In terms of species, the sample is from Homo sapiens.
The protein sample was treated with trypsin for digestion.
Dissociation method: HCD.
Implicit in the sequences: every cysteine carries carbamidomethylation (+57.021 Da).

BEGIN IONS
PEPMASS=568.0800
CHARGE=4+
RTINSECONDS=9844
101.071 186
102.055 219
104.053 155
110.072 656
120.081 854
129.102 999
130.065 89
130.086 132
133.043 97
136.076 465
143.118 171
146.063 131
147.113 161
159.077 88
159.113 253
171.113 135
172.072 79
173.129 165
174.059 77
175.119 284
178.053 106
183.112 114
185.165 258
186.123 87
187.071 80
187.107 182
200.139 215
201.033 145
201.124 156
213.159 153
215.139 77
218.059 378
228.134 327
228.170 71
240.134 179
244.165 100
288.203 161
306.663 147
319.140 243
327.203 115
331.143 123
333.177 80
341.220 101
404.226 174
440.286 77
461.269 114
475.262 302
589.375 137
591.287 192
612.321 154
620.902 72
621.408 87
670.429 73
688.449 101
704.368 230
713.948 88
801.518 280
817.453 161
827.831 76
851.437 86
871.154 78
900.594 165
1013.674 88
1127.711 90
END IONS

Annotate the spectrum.
y1 (147.11), y3 (333.18), y4 (461.27), y5 (589.38), y7 (801.52), y8 (900.59), y9 (1013.67), y10 (1127.71), y11++ (620.90), y12++ (670.43), y13++ (713.95), b2 (218.06), b3 (331.14), y1-H2O (129.10), y1-NH3 (130.09), immonium E (102.06), immonium C(cam) (133.04), y11++ isotope (621.41)

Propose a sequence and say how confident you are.
GCIVDANLSVLNLVIVKKGEK
Est. probability: 99%

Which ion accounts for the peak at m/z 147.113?
That peak, m/z 147.113, is y1: the last residue (K), charge 1+.

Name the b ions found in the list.
b2 and b3.

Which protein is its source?
Small ribosomal subunit protein eS6 (RPS6, P62753), residues 99 to 119.